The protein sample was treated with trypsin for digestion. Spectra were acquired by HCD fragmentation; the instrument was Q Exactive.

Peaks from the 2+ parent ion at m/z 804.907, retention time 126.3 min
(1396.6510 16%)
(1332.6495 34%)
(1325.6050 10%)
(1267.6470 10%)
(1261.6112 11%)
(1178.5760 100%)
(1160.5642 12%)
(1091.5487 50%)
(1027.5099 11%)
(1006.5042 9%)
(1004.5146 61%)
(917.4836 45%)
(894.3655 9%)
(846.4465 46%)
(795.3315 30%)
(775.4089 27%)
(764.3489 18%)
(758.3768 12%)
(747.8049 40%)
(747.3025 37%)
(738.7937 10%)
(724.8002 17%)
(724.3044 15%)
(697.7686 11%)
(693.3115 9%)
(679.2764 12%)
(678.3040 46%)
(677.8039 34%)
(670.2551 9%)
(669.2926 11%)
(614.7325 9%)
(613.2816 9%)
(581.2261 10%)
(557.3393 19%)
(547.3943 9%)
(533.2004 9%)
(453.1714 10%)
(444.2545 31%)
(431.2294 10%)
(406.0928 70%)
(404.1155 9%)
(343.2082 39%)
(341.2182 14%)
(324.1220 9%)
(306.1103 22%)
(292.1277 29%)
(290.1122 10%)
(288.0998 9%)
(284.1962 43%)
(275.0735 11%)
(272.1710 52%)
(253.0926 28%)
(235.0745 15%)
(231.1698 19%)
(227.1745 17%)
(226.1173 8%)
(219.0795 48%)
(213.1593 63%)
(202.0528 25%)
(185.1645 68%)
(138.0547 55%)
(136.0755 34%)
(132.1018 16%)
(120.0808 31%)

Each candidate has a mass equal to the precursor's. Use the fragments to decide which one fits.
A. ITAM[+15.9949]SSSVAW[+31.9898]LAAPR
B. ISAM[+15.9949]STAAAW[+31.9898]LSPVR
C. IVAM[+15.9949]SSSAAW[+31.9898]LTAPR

Choice C (IVAM[+15.9949]SSSAAW[+31.9898]LTAPR). b and y ions matched in the spectrum: 2 for A, 1 for B and 15 for C.

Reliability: probable
Peak annotations:
- 272.1710: y2
- 343.2082: y3
- 444.2545: y4
- 557.3393: y5
- 775.4089: y6
- 846.4465: y7
- 917.4836: y8
- 1004.5146: y9
- 1091.5487: y10
- 1178.5760: y11
- 1325.6050: y12
- 1396.6510: y13
- 213.1593: b2
- 284.1962: b3
- 431.2294: b4
- 758.3768: y6-NH3
- 1160.5642: y11-H2O
- 1261.6112: y12-CH4SO
- 1332.6495: y13-CH4SO
- 185.1645: a2
- 219.0795: int. AM[+15.9949]
- 235.0745: int. M[+15.9949]S
- 288.0998: int. AM[+15.9949]S-H2O
- 290.1122: int. AW[+31.9898]
- 306.1103: int. AM[+15.9949]S